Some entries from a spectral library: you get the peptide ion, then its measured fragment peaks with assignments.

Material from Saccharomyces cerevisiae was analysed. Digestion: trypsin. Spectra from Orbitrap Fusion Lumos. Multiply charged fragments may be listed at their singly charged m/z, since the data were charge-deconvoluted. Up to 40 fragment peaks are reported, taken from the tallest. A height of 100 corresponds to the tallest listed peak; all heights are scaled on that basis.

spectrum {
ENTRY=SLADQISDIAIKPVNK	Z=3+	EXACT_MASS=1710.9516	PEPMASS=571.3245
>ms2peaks
187.072/6 "int AD"
197.129/14 "int PV"
201.124/37 "b2"
207.113/4
214.155/4
218.096/25
244.093/15 "int DQ"
246.091/8
261.156/9 "y2"
272.161/6 "b3"
315.131/24 "int ADQ"
316.151/6 "int ISD"
387.188/11 "b4"
428.215/7 "int LADQ"
453.271/7
457.278/40 "y4"
490.288/6
500.273/8
585.373/23 "y5"
630.274/5
649.393/5
698.457/14 "y6"
700.426/89
743.359/6
769.495/36 "y7"
799.492/5
814.395/6
842.460/5
882.579/19 "y8"
896.547/100
927.486/4
997.605/19 "y9"
1084.638/78 "y10"
1141.701/7
1197.722/30 "y11"
1308.759/15 "y12-NH3"
1325.782/8 "y12"
1440.809/17 "y13"
1493.829/5 "y14-H2O"
1511.846/40 "y14"
}
Reliability: 99%

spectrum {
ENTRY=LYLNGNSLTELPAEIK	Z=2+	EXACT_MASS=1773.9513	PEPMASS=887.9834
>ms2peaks
187.144/12 "int LT-CO"
197.128/16 "int LT-H2O"
199.180/11
204.135/9
215.139/15 "int LT"
228.134/8 "int LN"
229.118/8
242.150/9
249.160/55 "a2"
260.197/16 "y2"
277.155/50 "b2"
298.140/17 "int PAE"
310.213/23
319.162/10
328.223/11
411.224/14 "int ELPA"
513.247/13
557.331/100 "y5"
598.320/9
615.348/18
616.337/36
670.415/27 "y6"
734.321/13
799.456/11 "y7"
900.505/41 "y8"
978.392/22
1013.589/18 "y9"
1077.462/20
1100.621/28 "y10"
1188.494/8
1206.502/25
1214.658/8 "y11"
1271.687/29 "y12"
1307.619/8
1317.536/21
1334.564/17
1368.714/11 "b13-H2O"
1385.735/30 "y13"
1447.646/18
1498.821/12 "y14"
}
Reliability: 99%

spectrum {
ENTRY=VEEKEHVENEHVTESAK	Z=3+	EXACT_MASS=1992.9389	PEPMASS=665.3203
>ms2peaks
184.302/2
201.123/6 "a2"
218.148/2 "y2"
225.135/3
225.148/2
229.118/6 "b2"
305.183/3 "y3"
361.221/4
535.272/5 "y5"
583.279/3
589.283/5 "y15+++"
621.803/3 "y11++"
626.625/5
634.343/5 "y6"
659.319/3 "prec-H2O+++"
659.647/4 "prec-NH3+++"
671.677/2
730.343/3 "b12++"
752.358/4 "b6"
755.349/2
771.403/4 "y7"
818.902/5 "y14++"
888.904/2 "b15++"
893.291/2
924.427/5 "b16++"
1003.417/4
1143.531/2 "y10"
1223.562/3 "b10"
1242.597/2 "y11"
1247.305/2
1331.753/2
1360.615/8 "b11"
1379.651/6 "y12"
1616.932/3
1665.845/2
1747.820/6 "y15-H2O"
1765.836/16 "y15"
1894.869/8
1894.884/8 "y16"
1993.947/100 "prec"
}
Reliability: 99%

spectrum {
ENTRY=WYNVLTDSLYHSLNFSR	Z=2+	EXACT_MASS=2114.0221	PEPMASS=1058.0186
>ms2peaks
181.097/6
186.123/5
226.119/4
278.114/6 "int YN"
292.129/9
305.129/8
322.155/23 "a2"
333.123/5
346.321/4
350.151/27 "b2"
363.167/11
377.183/4 "int YNV"
409.220/7 "y3"
447.166/8 "b3-NH3"
464.194/41 "b3"
523.265/5 "y4"
535.268/5 "a4"
563.260/10 "b4"
723.380/25 "y6"
767.393/4
819.171/4
860.438/17 "y7"
861.444/21
883.950/4
962.435/4 "b8-NH3"
965.480/6
1006.978/5
1023.501/42 "y8"
1049.515/6 "prec-NH3++"
1050.007/14
1127.668/6
1136.584/17 "y9"
1223.618/43 "y10"
1338.645/35 "y11"
1340.663/6
1422.682/9
1439.695/100 "y12"
1552.778/97 "y13"
1651.848/15 "y14"
1766.891/21
}
Reliability: 99%